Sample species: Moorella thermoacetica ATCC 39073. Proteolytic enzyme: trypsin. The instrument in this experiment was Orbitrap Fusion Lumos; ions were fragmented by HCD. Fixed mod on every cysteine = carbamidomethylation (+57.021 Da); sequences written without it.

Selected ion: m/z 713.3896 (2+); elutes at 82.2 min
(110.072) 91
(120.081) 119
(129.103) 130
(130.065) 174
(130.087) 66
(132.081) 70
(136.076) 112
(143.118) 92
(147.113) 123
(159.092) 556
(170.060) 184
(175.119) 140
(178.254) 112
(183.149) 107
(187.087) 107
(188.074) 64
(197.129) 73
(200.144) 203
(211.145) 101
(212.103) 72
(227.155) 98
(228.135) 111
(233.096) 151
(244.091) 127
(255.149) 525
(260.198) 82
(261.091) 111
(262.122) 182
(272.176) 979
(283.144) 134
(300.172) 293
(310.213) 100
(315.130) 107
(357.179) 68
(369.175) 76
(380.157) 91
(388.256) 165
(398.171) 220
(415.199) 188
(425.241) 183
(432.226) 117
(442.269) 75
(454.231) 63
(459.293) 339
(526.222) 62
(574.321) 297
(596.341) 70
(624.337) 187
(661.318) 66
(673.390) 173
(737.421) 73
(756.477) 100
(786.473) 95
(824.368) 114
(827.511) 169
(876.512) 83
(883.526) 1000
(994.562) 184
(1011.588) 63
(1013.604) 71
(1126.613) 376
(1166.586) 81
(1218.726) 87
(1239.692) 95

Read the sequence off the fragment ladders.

A precursor at m/z 713.3896 with charge 2+ means a neutral mass of 1424.765 Da.

y series from the C-terminal end, starting value H2O + H+ (19.018):
y1 147.113: +128.095 = K
y2 260.198: +113.085 = L/I
y(n) 388.256: +128.058 = a gap that fits Q, or A + G (order open)
y(n) 459.293: +71.037 = A
y(n) 574.321: +115.028 = D
y(n) 673.390: +99.069 = V
y(n) 786.473: +113.083 = L/I
y(n) 883.526: +97.053 = P
y(n) 1011.588: +128.062 = Q
y(n) 1126.613: +115.025 = D
y(n) 1239.692: +113.079 = L/I
How far from the last y ion to MH+? 186.08 = W

We read the b series from the N-terminus, starting from a proton (1.007):
b2 300.172: +299.165 = a gap that fits L/I + W (order open)
b3 415.199: +115.027 = D
b(n) 1166.586: +751.387 = residues not identified by this step
Last b ion to MH+ minus water: 241.18 = a gap that fits K + L/I (order open)

Partial sequence: WLDQPLVDA(128.058 Da)LK. Read L as L or I.

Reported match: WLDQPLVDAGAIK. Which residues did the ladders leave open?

Gap 128.058 -> GA (128.059)
Peptide mass: 1424.766 Da (calculated).

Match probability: 0.99
Interpreted peaks:
ion	m/z
y9	883.526
a2	272.176
immonium W	159.092
y11	1126.613
y5	459.293
y6	574.321
b2	300.172
b3	415.199
y10-NH3	994.562
internal PLVD	425.241
y7	673.390
y4	388.256
y1-H2O	129.103
internal DQ	244.091
y1	147.113
internal DAGA	315.130
internal PL-CO	183.149
internal PL	211.145
internal PLV	310.213
y12	1239.692
y8	786.473
y2	260.198
b11	1166.586
y9 2+	442.269
internal LDQ	357.179
y1-NH3	130.087
internal LDQP	454.231
y10	1011.588